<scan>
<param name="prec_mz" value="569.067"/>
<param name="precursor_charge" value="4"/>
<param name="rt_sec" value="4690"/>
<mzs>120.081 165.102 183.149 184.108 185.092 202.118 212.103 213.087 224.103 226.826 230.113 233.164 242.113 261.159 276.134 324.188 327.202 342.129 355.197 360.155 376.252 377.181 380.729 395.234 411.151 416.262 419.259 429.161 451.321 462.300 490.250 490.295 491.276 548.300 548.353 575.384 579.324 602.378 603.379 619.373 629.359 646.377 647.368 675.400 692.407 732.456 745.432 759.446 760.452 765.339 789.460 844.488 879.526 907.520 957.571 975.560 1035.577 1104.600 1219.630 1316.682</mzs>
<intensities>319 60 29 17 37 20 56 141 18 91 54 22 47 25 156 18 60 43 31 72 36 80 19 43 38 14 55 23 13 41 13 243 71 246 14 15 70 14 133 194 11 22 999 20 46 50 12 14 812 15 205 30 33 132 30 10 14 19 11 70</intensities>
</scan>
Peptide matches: {"(+304.21)-NAIPSGIPDESVPLYLQR": "99%"}
PTMs: a TMTpro tag on the N-terminus | Elemental formula: C96[13C]7H166N24[15N]2O31 | Share of listed intensity explained: 20% | Bond coverage: 12 of 17 | Neutral mass: 2272.239 Da | Order not fixed by the main ion series: P4-G6, S11-V12, L16-R18
Marked peaks: y3 = 416.262; y4 = 579.324; y5 = 692.407; y6 = 789.460; y6^2+ = 395.234; y8 = 975.560; y9 = 1104.600; y10 = 1219.630; y11 = 1316.682; b1 = 419.259; b2 = 490.295; b3 = 603.379; b6 = 844.488; b7 = 957.571; a2 = 462.300; a3 = 575.384

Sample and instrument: Proteins were cut into peptides with trypsin. Spectra from Orbitrap Fusion Lumos.